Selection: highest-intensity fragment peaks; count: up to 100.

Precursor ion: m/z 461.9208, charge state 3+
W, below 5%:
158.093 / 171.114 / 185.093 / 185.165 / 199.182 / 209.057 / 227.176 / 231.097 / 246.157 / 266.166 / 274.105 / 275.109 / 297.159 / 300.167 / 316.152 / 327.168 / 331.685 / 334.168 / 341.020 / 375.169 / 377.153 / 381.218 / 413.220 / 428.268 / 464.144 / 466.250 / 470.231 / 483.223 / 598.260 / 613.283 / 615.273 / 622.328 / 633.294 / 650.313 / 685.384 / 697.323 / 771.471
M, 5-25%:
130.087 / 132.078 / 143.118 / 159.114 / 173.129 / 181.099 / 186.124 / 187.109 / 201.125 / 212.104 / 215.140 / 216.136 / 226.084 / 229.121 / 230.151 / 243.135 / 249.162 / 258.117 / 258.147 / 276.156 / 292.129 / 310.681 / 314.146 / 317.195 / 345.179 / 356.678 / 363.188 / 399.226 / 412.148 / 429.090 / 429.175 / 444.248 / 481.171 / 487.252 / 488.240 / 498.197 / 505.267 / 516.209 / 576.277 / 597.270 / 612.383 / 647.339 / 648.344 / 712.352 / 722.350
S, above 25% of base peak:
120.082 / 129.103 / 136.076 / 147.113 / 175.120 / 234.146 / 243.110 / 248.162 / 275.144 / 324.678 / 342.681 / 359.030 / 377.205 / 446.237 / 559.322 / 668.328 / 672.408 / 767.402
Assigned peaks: y1 +R = 175.120 | y2 +A = 246.157 | y3 +A = 317.195 | y4 +E = 446.237 | y5 +L = 559.322 | y6 +I = 672.408 | y7 +V = 771.471 | b2 +HK = 266.166 | b4 +AE = 466.250 | b5 +M(ox) = 613.283 | b6 +V = 712.352 | b6++ = 356.678 | b7++ +I = 413.220 | y1-NH3 = 158.093 | y3-NH3 = 300.167
Putative peptide: HKAEM(ox)VILEAAR (prob. 98%)
PTMs: oxidation on M5
Molecular formula: C59H102N18O18S
Monoisotopic mass: 1382.7340 Da
Mass error: +4.7 ppm
Intensity explained: 17%
Protein: Coatomer subunit gamma (At4g34450, Q0WW26)
Organism: Arabidopsis thaliana
Observed mass: 1382.741 Da

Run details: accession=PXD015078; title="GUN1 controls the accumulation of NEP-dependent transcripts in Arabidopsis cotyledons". Sample: Arabidopsis thaliana. Sample details: strain: Col-0; genotype: wild type; material: seedlings (cotyledons); treatment: lincomycin; time: 6 days after sowing; extract: soluble protein fraction. Proteins were cut into peptides with trypsin. Recorded on Q Exactive.